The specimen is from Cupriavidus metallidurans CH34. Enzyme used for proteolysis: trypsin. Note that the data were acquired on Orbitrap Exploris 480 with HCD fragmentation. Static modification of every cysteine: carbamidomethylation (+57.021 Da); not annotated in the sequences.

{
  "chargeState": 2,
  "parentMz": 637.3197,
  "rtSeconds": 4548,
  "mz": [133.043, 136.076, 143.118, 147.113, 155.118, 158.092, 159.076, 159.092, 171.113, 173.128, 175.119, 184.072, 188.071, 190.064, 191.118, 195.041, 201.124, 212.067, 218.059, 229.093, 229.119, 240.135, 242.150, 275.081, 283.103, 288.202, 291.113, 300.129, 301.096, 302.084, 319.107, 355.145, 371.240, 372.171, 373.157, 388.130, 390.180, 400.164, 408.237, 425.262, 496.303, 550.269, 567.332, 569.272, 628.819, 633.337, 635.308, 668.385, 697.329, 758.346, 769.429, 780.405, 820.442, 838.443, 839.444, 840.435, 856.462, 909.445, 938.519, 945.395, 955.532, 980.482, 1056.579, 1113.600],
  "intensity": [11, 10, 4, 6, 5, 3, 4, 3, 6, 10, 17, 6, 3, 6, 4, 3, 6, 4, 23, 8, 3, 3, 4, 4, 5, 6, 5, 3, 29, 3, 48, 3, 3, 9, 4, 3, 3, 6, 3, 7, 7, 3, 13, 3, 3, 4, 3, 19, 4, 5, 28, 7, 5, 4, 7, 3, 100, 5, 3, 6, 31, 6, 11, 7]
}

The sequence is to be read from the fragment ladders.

A precursor at m/z 637.3197 with charge 2+ means a neutral mass of 1272.625 Da.

The y series is read from the C-terminus and starts from water plus a proton (19.018):
y1 175.119: +156.101 = R
y2 288.202: +113.083 = L/I
y3 425.262: +137.060 = H
y4 496.303: +71.041 = A
y5 567.332: +71.029 = A
y6 668.385: +101.053 = T
y7 769.429: +101.044 = T
y8 856.462: +87.033 = S
y9 955.532: +99.070 = V
y10 1056.579: +101.047 = T
y11 1113.600: +57.021 = G
The last y ion falls 160.03 short of MH+, which corresponds to C(+57.02)

b series read N-terminus first; origin at a proton (1.007):
b2 218.059: +217.052 = a gap that fits C(+57.02) + G (order open)
b3 319.107: +101.048 = T

For the matched peptide, CGTVSTTAAHLR, the calculated mass is 1272.624 Da. Telling L from I takes more than these masses.

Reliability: 99%
Explained peaks: 175.119 [y1 +R] | 288.202 [y2 +L] | 425.262 [y3 +H] | 496.303 [y4 +A] | 567.332 [y5 +A] | 668.385 [y6 +T] | 769.429 [y7 +T] | 856.462 [y8 +S] | 955.532 [y9 +V] | 1056.579 [y10 +T] | 1113.600 [y11 +G] | 218.059 [b2 +CG] | 319.107 [b3 +T] | 550.269 [b11++] | 158.092 [y1-NH3] | 408.237 [y3-NH3] | 839.444 [y8-NH3] | 301.096 [b3-H2O] | 400.164 [b4-H2O] | 133.043 [a1] | 190.064 [a2] | 291.113 [a3] | 159.076 [internal-GT] | 173.128 [internal-TV-CO] | 201.124 [internal-TV]